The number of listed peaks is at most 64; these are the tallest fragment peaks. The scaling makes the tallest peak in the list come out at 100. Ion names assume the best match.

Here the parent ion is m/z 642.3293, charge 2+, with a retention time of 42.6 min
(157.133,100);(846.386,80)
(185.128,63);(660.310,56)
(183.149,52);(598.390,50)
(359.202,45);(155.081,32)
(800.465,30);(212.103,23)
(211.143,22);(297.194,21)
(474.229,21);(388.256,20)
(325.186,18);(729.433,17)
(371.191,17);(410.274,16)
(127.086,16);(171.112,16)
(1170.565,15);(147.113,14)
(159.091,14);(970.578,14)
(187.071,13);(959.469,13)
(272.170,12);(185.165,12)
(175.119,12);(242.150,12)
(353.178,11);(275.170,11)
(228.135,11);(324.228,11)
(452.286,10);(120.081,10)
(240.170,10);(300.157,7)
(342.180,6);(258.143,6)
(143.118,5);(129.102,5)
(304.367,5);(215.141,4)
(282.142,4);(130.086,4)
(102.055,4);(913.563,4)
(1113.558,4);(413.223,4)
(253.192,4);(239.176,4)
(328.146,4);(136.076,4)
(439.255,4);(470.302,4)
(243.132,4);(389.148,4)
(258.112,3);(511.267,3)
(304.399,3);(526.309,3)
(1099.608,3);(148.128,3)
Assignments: 175.119 y1, 272.170 y2, 359.202 y3, 474.229 y4, 660.310 y5, 846.386 y6, 959.469 y7, 1170.565 y10, 171.112 b2, 228.135 b3, 325.186 b4, 342.180 y3-NH3, 143.118 a2, 297.194 a4, 212.103 GGP internal, 159.091 imm. W
Peptide: LGGPIWWDSPR
ID confidence: very strong
Modified residues: none
Molecular formula: C61H86N16O15
Error: -1.4 ppm
Matched intensity: 36%
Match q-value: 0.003
Precursor neutral mass: 1282.644 Da

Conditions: Sample from Prorocentrum donghaiense. The sample: material: cells (field phytoplankton); setting: coastal sea, dinoflagellate bloom area; extract: tryptic peptides, high-pH reversed-phase fraction. enzyme=trypsin. Acquired on Q Exactive HF with HCD.